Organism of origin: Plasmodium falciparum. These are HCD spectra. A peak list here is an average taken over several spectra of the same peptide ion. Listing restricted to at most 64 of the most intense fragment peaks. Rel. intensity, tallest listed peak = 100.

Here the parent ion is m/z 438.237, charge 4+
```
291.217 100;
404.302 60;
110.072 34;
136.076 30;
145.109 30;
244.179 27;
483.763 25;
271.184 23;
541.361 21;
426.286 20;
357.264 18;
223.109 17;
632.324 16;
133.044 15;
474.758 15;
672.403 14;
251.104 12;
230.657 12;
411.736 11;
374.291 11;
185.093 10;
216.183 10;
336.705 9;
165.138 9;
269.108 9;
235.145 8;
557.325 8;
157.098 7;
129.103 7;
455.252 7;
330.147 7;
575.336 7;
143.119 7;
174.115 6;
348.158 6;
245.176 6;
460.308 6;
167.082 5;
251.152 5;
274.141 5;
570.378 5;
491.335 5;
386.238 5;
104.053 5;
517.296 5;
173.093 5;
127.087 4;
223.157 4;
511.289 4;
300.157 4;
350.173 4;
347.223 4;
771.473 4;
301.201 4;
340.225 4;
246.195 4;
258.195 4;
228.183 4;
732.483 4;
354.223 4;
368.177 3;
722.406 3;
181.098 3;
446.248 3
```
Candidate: [+144.1021]-VIC[+57.0215]DPSYVMHLK[+144.1021]
Probability: 0.99
Modifications: an iTRAQ 4-plex tag on the N-terminus, carbamidomethylation on C3 and an iTRAQ 4-plex tag on K12
Calculated mass: 1748.9197 Da
Residues whose order the peaks leave open: S6-Y7
Peak identities:
immonium M: 104.053
immonium H: 110.072
immonium C(cam): 133.044
immonium Y: 136.076
intact tag: 145.109
internal PS-CO: 157.098
internal PS-H2O: 167.082
internal PS: 185.093
a1: 216.183
internal SY-CO: 223.109
internal HL-CO: 223.157
b1: 244.179
internal SY: 251.104
internal HL: 251.152
internal MH: 269.108
y3++: 271.184
y1: 291.217
internal PSY-H2O: 330.147
y4++: 336.705
internal PSY: 348.158
internal SYV: 350.173
b2: 357.264
internal VMH: 368.177
y5++: 386.238
y2: 404.302
y7++: 511.289
b3: 517.296
y3: 541.361
b4: 632.324
y4: 672.403
y5: 771.473